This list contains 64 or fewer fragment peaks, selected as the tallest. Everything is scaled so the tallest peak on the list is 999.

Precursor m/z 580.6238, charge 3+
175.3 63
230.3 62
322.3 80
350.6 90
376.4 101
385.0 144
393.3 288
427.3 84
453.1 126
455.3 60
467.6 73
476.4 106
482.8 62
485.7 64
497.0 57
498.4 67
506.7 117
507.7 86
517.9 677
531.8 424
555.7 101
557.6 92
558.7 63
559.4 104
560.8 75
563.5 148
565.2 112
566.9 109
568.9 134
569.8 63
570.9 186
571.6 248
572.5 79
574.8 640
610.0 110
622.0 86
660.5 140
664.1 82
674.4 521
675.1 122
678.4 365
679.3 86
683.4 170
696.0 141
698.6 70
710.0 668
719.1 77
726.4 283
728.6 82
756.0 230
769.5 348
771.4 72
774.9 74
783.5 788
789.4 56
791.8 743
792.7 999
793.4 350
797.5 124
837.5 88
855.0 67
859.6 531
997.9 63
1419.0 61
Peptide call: (tmt)-YLGYANEVGEAFR and a sodium ion in place of a proton (+21.982 Da), position not fixed by the fragments
Chance of being right: 90%
From protein: Mitochondrial fission process protein 1 (Mtfp1, Q9CRB8); Location: 21-33; Protein's organism: Mus musculus; Observed mass: 1738.850 Da
Peak annotations: b12++ at 783.5, b11++ at 710.0, prec-H2O+++ at 574.8, y12++ or b10++ at 674.4, b7++ at 531.8, y6 at 678.4, a5 at 769.5, y3 or b1 at 393.3, b4 at 726.4, b5 at 797.5, b9++ at 610.0, y6 M+1 at 679.3, y2 at 322.3, y1 at 175.3

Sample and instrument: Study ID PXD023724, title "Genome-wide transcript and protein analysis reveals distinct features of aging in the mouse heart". The analysed material came from Mus musculus. Whole hearts lysed in SDS buffer, reduced/alkylated, methanol/chloroform precipitated, Lys-C/trypsin digested, TMT 10-plex labelled, basic reversed-phase fractionated into 24 fractions, LC-MS/MS on Orbitrap Fusion. Recorded for this sample: strain: Diversity Outbred; material: heart; mixed in run: 10 mice of ages 6, 12 and 18 months, both sexes. Digestion: trypsin. Instrument: Orbitrap Fusion (fragmentation by CID). Fragments were measured at unit resolution, so match them within 0.5 m/z.